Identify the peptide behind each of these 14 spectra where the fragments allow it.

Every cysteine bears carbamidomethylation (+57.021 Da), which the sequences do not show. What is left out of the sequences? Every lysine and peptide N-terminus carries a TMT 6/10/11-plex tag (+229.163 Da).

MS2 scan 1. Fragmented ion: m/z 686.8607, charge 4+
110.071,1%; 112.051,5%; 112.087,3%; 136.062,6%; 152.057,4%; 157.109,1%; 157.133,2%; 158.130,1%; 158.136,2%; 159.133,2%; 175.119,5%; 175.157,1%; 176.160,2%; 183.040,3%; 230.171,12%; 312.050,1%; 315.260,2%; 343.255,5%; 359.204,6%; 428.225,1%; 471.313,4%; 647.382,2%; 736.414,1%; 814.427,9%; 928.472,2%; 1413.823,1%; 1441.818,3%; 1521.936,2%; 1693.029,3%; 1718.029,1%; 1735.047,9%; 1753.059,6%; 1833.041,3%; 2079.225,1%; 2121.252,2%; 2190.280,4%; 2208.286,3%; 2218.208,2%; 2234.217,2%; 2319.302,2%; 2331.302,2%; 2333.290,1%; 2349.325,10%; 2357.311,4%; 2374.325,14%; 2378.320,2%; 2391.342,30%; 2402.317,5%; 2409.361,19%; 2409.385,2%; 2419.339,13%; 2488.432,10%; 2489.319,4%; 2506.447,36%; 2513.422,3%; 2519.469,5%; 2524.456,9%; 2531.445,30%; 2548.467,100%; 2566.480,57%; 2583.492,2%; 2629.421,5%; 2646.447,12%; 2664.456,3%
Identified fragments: imm R-NH3 at 112.087, y1-H2O+ at 157.109, y1+ at 175.119, tag ion at 230.171, a1+ at 315.260, b1+ at 343.255, y3+ at 359.204, y4-H3PO4+ at 428.225, b2+ at 471.313, b5+ at 814.427, b6+ at 928.472, a9+ at 1413.823, b9+ at 1441.818, y12-H3PO4+ at 1833.041, b13-H3PO4+ at 2121.252
Best match: IQNNDNVGKPKS[Phospho]RS[Phospho]PSR (90%)
Mass error: -0.1 ppm
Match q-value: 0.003
Observed mass: 2743.414 Da

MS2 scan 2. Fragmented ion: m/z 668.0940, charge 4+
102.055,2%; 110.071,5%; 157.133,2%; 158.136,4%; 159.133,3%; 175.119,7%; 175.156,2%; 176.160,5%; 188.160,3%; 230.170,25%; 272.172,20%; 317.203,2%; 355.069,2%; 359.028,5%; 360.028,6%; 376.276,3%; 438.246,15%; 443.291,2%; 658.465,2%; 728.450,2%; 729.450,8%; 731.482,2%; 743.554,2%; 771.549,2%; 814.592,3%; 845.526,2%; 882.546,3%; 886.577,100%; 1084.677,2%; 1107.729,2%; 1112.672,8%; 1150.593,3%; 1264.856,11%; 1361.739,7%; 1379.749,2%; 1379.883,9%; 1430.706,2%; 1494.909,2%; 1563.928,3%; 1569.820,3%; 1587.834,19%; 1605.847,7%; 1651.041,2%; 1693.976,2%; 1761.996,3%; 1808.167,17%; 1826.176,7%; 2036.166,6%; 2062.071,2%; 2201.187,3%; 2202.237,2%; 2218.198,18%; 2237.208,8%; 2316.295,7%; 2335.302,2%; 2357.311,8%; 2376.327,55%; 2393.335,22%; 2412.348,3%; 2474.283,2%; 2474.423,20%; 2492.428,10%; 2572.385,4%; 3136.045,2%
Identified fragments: imm E at 102.055, y1+ at 175.119, tag ion at 230.170, y2+ at 272.172, y4-H3PO4+ at 438.246, b2+ at 658.465, a3+ at 743.554, b3+ at 771.549, b4+ at 886.577, a6+ at 1084.677, b6+ at 1112.672, b13-H3PO4+ at 2036.166
Best match: AKLDPEPEKAAES[Phospho]PS[Phospho]PR (90%)
Mass error: -0.5 ppm
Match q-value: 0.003
Observed mass: 2668.347 Da

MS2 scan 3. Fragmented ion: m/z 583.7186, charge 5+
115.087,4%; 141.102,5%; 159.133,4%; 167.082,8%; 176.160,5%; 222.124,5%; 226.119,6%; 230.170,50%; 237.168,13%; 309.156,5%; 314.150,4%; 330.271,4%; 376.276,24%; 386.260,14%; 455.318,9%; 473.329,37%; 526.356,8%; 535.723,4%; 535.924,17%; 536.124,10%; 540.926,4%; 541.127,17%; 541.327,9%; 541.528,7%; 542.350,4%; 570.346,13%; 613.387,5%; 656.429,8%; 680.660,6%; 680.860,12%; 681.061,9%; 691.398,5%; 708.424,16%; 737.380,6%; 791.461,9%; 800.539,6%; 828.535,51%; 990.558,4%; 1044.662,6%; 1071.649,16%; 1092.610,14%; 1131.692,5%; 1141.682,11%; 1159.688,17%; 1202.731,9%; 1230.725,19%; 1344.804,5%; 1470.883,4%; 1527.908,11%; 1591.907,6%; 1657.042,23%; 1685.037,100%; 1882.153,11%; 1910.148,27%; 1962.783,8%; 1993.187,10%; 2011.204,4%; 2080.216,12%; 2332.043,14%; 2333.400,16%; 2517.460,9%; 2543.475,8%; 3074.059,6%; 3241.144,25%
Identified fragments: internal PQ at 226.119, tag ion at 230.170, y2++ at 237.168, y1+ at 376.276, y2-H2O+ at 455.318, y2+ at 473.329, internal APK at 526.356, y3-H3PO4+ at 542.350, internal SAPK at 613.387, y4+ at 737.380, a4+ at 800.539, b4+ at 828.535, a7+ at 1131.692, b7-H2O+ at 1141.682, b7+ at 1159.688, a8+ at 1202.731, b8+ at 1230.725, a10+ at 1657.042, b10+ at 1685.037, a12+ at 1882.153, b12+ at 1910.148, b13-H2O+ at 1993.187, b13+ at 2011.204, b14-H3PO4+ at 2080.216
Best match: SGPKPFSAPKPQTS[Phospho]PS[Phospho]PK (85%) or SGPKPFSAPKPQT[Phospho]SPS[Phospho]PK (15%)
Positional isomers that this scan does not fully resolve.
Mass error: -0.4 ppm
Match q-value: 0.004
Observed mass: 2913.557 Da

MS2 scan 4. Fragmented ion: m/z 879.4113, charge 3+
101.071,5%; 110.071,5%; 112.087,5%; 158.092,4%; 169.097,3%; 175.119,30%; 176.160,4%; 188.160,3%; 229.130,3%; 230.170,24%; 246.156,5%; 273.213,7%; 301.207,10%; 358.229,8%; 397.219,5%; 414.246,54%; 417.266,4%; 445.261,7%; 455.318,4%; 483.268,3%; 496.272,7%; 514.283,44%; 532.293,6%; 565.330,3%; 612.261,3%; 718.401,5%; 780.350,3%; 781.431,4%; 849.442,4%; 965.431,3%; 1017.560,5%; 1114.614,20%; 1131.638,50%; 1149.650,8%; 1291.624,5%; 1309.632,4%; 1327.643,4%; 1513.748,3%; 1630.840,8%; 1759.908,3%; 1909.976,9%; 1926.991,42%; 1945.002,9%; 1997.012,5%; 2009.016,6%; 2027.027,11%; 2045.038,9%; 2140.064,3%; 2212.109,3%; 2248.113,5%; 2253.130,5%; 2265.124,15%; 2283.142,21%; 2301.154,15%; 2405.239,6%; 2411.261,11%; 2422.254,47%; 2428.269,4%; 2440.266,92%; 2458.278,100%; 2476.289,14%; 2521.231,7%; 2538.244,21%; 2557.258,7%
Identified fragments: imm Q at 101.071, imm R-NH3 at 112.087, y1-NH3+ at 158.092, y1+ at 175.119, y2-NH3+ at 229.130, tag ion at 230.170, y2+ at 246.156, a1+ at 273.213, b1+ at 301.207, b2+ at 358.229, y4-NH3+ at 397.219, y4+ at 414.246, a3+ at 417.266, b3+ at 445.261, y5-H3PO4+ at 483.268, b4-H3PO4+ at 514.283, b4+ at 612.261, b6+ at 780.350, y8-H3PO4+ at 781.431, b8+ at 965.431, y11-H3PO4+ at 1131.638, b12-H3PO4+ at 1309.632, y16-H3PO4+ at 1630.840, y19-H3PO4+ at 1926.991
Best match: AGSS[Phospho]PAQGAQNEPPRLNAS[Phospho]PAAR (99%)
Mass error: +0.5 ppm
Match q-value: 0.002
Observed mass: 2635.212 Da

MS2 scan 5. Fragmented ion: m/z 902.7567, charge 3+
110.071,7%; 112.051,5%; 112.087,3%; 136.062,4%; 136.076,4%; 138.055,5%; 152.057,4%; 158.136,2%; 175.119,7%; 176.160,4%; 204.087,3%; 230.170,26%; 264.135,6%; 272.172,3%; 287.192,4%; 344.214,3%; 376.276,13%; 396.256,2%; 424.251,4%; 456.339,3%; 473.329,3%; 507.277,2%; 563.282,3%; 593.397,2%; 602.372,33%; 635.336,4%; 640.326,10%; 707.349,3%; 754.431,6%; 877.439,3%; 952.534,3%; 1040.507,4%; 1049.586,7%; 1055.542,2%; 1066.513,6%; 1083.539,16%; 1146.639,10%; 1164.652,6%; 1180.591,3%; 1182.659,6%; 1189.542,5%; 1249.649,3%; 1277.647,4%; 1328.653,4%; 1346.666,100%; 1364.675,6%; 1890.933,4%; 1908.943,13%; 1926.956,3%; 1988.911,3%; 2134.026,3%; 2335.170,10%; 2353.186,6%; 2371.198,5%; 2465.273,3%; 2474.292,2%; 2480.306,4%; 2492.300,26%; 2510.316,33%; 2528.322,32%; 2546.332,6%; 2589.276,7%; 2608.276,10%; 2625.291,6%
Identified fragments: imm H at 110.071, imm R-NH3 at 112.087, tag ion at 230.170, b1+ at 287.192, y1+ at 376.276, a2+ at 396.256, b2+ at 424.251, y3+ at 602.372, b4+ at 640.326, a8+ at 1055.542, b8-NH3+ at 1066.513, b8+ at 1083.539, y9-H3PO4+ at 1164.652, b9+ at 1180.591, a10+ at 1249.649, b10+ at 1277.647, b11-H3PO4+ at 1346.666
Best match: GHTDTEGRPPS[Phospho]PPPTST[Phospho]PEK (50%) or GHTDTEGRPPS[Phospho]PPPTS[Phospho]TPEK (15%) or GHTDTEGRPPS[Phospho]PPPT[Phospho]STPEK (10%) or GHTDTEGRPPSPPPTS[Phospho]T[Phospho]PEK (5%)
Positional isomers that this scan does not fully resolve.
Observed mass: 2705.248 Da

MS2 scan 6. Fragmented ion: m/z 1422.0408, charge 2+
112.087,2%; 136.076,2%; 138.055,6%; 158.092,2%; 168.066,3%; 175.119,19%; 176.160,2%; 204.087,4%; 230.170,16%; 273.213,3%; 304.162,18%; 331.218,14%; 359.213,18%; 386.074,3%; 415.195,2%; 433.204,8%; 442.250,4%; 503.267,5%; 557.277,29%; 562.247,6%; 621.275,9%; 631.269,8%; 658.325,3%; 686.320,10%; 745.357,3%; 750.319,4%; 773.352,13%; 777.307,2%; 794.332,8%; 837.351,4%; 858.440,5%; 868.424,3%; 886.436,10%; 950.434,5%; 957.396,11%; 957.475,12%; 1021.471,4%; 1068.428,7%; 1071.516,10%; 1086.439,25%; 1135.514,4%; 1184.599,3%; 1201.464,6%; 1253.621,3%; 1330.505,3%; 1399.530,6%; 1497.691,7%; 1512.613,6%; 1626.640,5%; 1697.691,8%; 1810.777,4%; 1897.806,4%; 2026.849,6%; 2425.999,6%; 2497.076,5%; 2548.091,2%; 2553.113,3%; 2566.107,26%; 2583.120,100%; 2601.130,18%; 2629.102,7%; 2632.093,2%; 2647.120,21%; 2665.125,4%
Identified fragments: imm R-NH3 at 112.087, imm Y at 136.076, y1-NH3+ at 158.092, y1+ at 175.119, tag ion at 230.170, y2+ at 304.162, a1+ at 331.218, b1+ at 359.213, y3-H2O+ at 415.195, y3+ at 433.204, b2-CH4SO+ at 442.250, b3-CH4SO+ at 557.277, y4+ at 562.247, b3+ at 621.275, y5-H3PO4+ at 631.269, b4-CH4SO+ at 686.320, b4+ at 750.319, b5-CH4SO+ at 773.352, y6-H3PO4+ at 794.332, b5+ at 837.351, b6-CH4SO+ at 886.436, b6+ at 950.434, y7-H3PO4+ at 957.396, b7-CH4SO+ at 957.475, b7+ at 1021.471, b8-CH4SO+ at 1071.516, y8-H3PO4+ at 1086.439, b8+ at 1135.514, b9-CH4SO+ at 1184.599, y9-H3PO4+ at 1201.464, y10-H3PO4+ at 1330.505
Best match: EM[Oxidation]DESLANLS[Phospho]EDEYYS[Phospho]EEER (99%)
Mass error: +0.5 ppm
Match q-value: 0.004
Observed mass: 2842.067 Da

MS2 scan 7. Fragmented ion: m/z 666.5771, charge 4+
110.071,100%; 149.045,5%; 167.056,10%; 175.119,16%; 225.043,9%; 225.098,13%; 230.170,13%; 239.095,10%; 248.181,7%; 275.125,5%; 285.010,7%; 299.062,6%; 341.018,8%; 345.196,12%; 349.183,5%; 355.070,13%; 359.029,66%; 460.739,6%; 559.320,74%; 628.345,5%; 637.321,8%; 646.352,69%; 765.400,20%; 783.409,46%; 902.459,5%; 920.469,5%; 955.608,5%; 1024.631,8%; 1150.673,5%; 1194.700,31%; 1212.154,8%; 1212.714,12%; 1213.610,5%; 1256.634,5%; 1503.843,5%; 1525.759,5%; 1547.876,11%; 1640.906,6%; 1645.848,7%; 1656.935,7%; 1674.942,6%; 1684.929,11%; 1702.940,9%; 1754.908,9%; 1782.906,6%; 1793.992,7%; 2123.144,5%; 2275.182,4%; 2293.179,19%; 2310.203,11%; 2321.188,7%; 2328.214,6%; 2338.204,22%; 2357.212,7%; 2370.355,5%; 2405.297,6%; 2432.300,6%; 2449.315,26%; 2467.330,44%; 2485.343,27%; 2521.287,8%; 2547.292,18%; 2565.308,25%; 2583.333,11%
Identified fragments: imm H at 110.071, y1+ at 175.119, internal HS at 225.098, tag ion at 230.170, internal HH at 275.125, b1+ at 345.196, y3+ at 349.183, y8++ at 460.739, y5+ at 559.320, y6-H2O+ at 628.345, y12++ at 637.321, y6+ at 646.352, y7-H2O+ at 765.400, y7+ at 783.409, y8-H2O+ at 902.459, y8+ at 920.469, b4+ at 955.608, b5-H3PO4+ at 1024.631, b11-H3PO4+ at 1645.848, b12-H3PO4+ at 1782.906
Best match: DKPRS[Phospho]TS[Phospho]PAGQHHSPISSR (70%) or DKPRST[Phospho]S[Phospho]PAGQHHSPISSR (15%) or DKPRS[Phospho]T[Phospho]SPAGQHHSPISSR (10%)
Positional isomers that this scan does not fully resolve.
Observed mass: 2662.279 Da

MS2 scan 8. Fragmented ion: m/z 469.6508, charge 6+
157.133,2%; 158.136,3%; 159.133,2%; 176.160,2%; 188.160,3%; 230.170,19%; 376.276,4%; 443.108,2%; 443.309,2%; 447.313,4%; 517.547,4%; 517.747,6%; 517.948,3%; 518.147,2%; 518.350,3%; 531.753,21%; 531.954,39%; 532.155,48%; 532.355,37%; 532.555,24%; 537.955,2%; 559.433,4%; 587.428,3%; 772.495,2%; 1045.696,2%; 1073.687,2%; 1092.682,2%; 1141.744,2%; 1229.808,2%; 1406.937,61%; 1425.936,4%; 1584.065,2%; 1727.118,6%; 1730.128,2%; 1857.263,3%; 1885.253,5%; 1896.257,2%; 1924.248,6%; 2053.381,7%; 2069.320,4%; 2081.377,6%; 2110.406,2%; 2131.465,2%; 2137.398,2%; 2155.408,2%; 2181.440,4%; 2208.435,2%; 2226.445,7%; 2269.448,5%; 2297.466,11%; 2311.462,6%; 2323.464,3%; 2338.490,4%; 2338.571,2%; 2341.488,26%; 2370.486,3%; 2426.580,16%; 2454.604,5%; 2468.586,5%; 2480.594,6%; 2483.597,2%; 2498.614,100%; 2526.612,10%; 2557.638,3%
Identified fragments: tag ion at 230.170, y1+ at 376.276, y2+ at 447.313, y3+ at 518.350, a1+ at 559.433, b1+ at 587.428, p++ at 1406.937, y12-NH3+ at 2081.377, y13-H2O+ at 2137.398, y13+ at 2155.408, y14-H2O+ at 2208.435, y14+ at 2226.445
Best match: KAGGTKPKKPVGAAK (90%)
Mass error: +0.3 ppm
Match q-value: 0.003
Observed mass: 2811.861 Da

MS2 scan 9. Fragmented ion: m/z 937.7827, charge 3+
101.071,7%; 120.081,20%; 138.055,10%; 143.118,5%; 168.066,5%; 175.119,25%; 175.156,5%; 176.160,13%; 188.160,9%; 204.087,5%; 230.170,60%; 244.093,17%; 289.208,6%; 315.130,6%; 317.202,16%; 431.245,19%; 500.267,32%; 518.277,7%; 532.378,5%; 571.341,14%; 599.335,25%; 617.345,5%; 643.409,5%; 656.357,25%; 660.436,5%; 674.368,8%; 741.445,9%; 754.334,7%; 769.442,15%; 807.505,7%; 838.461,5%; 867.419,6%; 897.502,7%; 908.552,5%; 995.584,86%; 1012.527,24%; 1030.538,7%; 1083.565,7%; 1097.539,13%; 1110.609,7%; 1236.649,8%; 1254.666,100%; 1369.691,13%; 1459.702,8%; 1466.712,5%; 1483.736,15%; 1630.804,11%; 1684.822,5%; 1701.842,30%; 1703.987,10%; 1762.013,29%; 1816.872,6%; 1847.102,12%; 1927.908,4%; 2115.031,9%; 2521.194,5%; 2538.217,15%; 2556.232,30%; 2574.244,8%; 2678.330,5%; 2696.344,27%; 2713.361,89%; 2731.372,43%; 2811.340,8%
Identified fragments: imm Q at 101.071, imm F at 120.081, y1+ at 175.119, tag ion at 230.170, internal QD at 244.093, a1+ at 289.208, internal QDA at 315.130, b1+ at 317.202, b2+ at 431.245, b3-H3PO4+ at 500.267, y2+ at 532.378, y3-NH3+ at 643.409, b5-H3PO4+ at 656.357, y3+ at 660.436, b5+ at 754.334, b6-H3PO4+ at 769.442, y4+ at 807.505, b6+ at 867.419, b7-H3PO4+ at 897.502, y5+ at 908.552, y6+ at 995.584, b8-H3PO4+ at 1012.527, b9-H3PO4+ at 1083.565, y7+ at 1110.609, y9-H2O+ at 1236.649, y9+ at 1254.666, y10+ at 1369.691, b12-H3PO4+ at 1459.702, y11-NH3+ at 1466.712, y11+ at 1483.736, y12+ at 1630.804, y13-NH3+ at 1684.822, y13+ at 1701.842, y14+ at 1816.872, y15-NH3+ at 1927.908, y17+ at 2115.031, p+ at 2811.340
Best match: SNS[Phospho]VGIQDAFNDGSDSTFQKR (99%)
Mass error: -0.5 ppm
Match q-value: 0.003
Observed mass: 2810.326 Da

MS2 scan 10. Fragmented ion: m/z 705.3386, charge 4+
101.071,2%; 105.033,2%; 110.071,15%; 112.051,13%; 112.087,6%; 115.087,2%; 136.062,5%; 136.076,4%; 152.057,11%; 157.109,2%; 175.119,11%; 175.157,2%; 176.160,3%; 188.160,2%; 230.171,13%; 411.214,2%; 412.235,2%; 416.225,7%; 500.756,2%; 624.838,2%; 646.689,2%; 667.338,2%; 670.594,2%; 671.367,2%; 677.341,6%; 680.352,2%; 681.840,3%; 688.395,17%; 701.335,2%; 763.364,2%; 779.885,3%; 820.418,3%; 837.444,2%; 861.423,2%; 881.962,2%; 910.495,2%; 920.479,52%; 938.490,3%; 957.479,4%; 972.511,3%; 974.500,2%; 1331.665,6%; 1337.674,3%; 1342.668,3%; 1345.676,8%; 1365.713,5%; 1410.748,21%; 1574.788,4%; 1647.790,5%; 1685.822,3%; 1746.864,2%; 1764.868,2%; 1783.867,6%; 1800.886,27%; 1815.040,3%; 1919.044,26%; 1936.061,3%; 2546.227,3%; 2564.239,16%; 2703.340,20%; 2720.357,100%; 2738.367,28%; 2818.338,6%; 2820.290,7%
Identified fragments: imm Q at 101.071, imm H at 110.071, imm R-NH3 at 112.087, imm Y at 136.076, y1-H2O+ at 157.109, y1+ at 175.119, tag ion at 230.171, y4+ at 416.225, b4-NH3+ at 671.367, y12++ at 680.352, b4+ at 688.395, y7-NH3+ at 820.418, y7+ at 837.444, b6-H3PO4+ at 920.479, y8-NH3+ at 957.479, y8+ at 974.500, y12-NH3+ at 1342.668, y14+ at 1574.788, b13-H3PO4+ at 1647.790, y15-H2O+ at 1685.822, b14-H3PO4+ at 1746.864, y16-NH3+ at 1783.867, y16+ at 1800.886, b21-H3PO4+ at 2546.227, p+ at 2818.338
Best match: TSNRYS[Phospho]PESQAQSVHHQRPGSR (90%)
Mass error: -0.2 ppm
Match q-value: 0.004
Observed mass: 2817.325 Da

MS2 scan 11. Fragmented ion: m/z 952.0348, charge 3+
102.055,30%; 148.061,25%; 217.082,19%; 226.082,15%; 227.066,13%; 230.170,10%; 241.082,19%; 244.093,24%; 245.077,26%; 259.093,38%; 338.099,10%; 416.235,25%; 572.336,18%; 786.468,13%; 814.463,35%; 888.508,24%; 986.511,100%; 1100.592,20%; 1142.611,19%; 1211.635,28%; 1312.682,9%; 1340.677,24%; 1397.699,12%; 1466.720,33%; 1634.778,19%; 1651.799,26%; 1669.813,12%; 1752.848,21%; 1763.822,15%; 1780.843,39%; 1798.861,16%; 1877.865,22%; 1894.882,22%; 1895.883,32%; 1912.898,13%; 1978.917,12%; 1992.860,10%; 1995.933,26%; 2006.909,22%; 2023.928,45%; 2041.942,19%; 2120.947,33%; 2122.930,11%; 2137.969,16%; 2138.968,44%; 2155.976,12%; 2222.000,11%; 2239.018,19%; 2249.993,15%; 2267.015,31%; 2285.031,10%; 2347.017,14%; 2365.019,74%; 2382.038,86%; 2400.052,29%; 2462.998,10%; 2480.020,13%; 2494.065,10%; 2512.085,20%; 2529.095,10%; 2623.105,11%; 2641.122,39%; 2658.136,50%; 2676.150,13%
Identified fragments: imm E at 102.055, y1+ at 148.061, tag ion at 230.170, y2-H2O+ at 259.093, b2+ at 416.235, b3+ at 572.336, a5+ at 786.468, b5+ at 814.463, b7+ at 986.511, b8+ at 1142.611, b9-H3PO4+ at 1211.635, b10-H3PO4+ at 1340.677, b11-H3PO4+ at 1397.699, b16-H3PO4+ at 1992.860, b20-H3PO4+ at 2480.020
Best match: ADRLEGDRS[Phospho]EGS[Phospho]GQENENEDEE (99%)
Mass error: +0.4 ppm
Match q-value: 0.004
Observed mass: 2853.083 Da

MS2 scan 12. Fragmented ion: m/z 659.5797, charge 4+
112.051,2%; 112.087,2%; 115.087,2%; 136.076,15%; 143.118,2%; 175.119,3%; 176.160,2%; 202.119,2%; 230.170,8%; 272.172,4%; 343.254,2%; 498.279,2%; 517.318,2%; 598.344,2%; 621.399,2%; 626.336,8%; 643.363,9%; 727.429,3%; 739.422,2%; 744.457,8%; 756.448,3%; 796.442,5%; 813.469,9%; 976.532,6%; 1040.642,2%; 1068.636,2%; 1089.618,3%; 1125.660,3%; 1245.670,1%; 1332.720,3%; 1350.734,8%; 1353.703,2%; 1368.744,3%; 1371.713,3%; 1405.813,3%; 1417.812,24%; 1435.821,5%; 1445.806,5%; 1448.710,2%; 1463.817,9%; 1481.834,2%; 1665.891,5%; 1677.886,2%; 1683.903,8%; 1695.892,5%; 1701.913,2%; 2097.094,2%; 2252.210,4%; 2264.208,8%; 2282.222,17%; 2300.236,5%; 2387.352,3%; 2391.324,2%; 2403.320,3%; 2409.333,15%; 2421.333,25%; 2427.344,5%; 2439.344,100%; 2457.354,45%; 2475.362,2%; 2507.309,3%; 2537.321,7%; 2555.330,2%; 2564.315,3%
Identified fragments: imm R-NH3 at 112.087, imm Y at 136.076, y1+ at 175.119, tag ion at 230.170, y2+ at 272.172, b1+ at 343.254, y4-NH3+ at 498.279, b3+ at 517.318, y6-NH3+ at 626.336, y6+ at 643.363, b5-NH3+ at 727.429, y7-NH3+ at 739.422, b5+ at 744.457, y7+ at 756.448, y8-NH3+ at 796.442, y8+ at 813.469, y9+ at 976.532, a9+ at 1040.642, b9+ at 1068.636, y10+ at 1089.618, b10+ at 1125.660, y12-H3PO4+ at 1245.670, b13-H3PO4+ at 1448.710
Best match: LSSARPGGLGS[Phospho]SS[Phospho]LYGLGASRPR (50%) or LSSARPGGLGS[Phospho]S[Phospho]SLYGLGASRPR (45%)
Positional isomers that this scan does not fully resolve.
Observed mass: 2634.290 Da

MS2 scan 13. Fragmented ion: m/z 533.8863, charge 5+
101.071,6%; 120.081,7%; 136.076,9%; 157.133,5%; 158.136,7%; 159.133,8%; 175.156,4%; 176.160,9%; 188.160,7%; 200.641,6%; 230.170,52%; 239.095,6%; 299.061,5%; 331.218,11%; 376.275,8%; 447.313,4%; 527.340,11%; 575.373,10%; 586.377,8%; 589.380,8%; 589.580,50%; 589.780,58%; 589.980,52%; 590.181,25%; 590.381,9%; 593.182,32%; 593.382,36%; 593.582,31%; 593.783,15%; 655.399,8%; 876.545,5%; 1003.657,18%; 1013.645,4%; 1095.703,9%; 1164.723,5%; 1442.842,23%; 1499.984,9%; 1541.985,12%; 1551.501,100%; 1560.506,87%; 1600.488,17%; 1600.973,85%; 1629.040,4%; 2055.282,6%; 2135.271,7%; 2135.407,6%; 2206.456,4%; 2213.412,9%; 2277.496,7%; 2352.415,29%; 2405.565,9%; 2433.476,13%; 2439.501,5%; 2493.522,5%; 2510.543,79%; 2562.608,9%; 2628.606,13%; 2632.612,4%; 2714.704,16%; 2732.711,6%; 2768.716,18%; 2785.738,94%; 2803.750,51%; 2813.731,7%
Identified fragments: imm Q at 101.071, imm Y at 136.076, tag ion at 230.170, b1+ at 331.218, y1+ at 376.275, b3+ at 527.340, b4+ at 655.399, y5+ at 1095.703, y6-H3PO4+ at 1164.723
Best match: TPVQYSQQQNS[Phospho]PQKHK (40%) or TPVQY[Phospho]SQQQNSPQKHK (30%) or TPVQYS[Phospho]QQQNSPQKHK (20%)
Positional isomers that this scan does not fully resolve.
Observed mass: 2664.395 Da

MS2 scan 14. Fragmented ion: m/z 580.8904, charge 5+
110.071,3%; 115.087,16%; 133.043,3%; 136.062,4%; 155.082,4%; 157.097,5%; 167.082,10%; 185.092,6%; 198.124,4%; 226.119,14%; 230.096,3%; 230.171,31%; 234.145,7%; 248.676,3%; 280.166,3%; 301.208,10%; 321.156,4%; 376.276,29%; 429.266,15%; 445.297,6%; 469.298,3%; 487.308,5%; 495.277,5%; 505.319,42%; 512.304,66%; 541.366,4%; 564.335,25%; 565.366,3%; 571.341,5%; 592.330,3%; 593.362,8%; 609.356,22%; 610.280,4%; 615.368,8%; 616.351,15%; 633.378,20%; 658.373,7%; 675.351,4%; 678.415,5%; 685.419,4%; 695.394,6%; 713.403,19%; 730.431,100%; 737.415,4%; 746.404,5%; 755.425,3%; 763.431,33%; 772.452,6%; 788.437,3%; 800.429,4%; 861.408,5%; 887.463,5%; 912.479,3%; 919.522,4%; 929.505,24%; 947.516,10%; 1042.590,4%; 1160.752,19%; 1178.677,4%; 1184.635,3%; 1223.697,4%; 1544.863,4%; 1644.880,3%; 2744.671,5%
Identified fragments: imm C(cam) at 133.043, internal PG at 155.082, internal PS-CO at 157.097, internal PS-H2O at 167.082, internal PS at 185.092, internal PQ-CO at 198.124, internal PQ at 226.119, tag ion at 230.171, b1+ at 301.208, y1+ at 376.276, b2+ at 429.266, internal SK at 445.297, y2-H2O+ at 487.308, y2+ at 505.319, b3-H3PO4+ at 512.304, b4-H3PO4+ at 609.356, b3+ at 610.280, y3-H2O+ at 615.368, y3-NH3+ at 616.351, y3+ at 633.378, y4-NH3+ at 713.403, y4+ at 730.431, b6-H3PO4+ at 763.431, y10++ at 788.437, b6+ at 861.408, b8-H3PO4+ at 947.516, y11-H3PO4+ at 1644.880
Best match: AQT[Phospho]PPGPSLS[Phospho]GSKSPCPQEK (55%) or AQT[Phospho]PPGPSLSGSKS[Phospho]PCPQEK (30%) or AQT[Phospho]PPGPSLSGS[Phospho]KSPCPQEK (5%)
Positional isomers that this scan does not fully resolve.
Observed mass: 2899.416 Da

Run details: The biological source of the sample is Homo sapiens. enzyme=trypsin. The instrument was Q Exactive HF-X. Where isotope peaks gave a fragment's charge, it was converted to its singly charged m/z.